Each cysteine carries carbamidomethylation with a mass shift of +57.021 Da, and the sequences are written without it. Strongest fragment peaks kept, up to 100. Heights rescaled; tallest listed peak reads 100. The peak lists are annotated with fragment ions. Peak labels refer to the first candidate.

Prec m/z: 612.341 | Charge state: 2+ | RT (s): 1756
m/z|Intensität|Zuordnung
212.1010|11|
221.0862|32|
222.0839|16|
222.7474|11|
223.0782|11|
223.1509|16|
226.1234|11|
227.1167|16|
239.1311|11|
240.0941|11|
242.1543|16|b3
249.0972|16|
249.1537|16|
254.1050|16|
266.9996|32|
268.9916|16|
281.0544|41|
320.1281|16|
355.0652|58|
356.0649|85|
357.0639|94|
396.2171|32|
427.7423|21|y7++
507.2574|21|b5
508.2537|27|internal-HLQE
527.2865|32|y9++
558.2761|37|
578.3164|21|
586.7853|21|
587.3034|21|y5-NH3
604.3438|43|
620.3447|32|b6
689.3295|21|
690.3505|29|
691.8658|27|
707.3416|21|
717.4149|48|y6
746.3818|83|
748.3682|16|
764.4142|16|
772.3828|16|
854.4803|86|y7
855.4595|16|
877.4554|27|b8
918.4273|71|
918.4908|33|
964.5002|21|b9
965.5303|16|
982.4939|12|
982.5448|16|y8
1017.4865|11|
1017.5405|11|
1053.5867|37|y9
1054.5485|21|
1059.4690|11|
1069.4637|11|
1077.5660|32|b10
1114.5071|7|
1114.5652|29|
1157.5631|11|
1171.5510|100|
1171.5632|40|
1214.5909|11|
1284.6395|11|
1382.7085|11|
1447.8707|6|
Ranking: {"AVAQHLQESLK": "almost certain"}
PTMs: none | Molecular formula: C53H90N16O17 | Monoisotopic mass: 1222.6670 Da | Explained intensity: 24% | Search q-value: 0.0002 | Neutral mass: 1222.667 Da | Order not shown by the fragments: A1-V2, Q7-E8

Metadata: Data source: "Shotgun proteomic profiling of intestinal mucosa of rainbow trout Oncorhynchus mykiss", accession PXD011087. organism=Oncorhynchus mykiss. Experimental condition: material: posterior intestinal mucosa; treatment: Yersinia ruckeri biotype 2 (A7959-11) bath exposure; time: 3 days post exposure; extract: FASP tryptic digest. Protease for the digest: trypsin. What were the spectra measured on? TripleTOF 5600.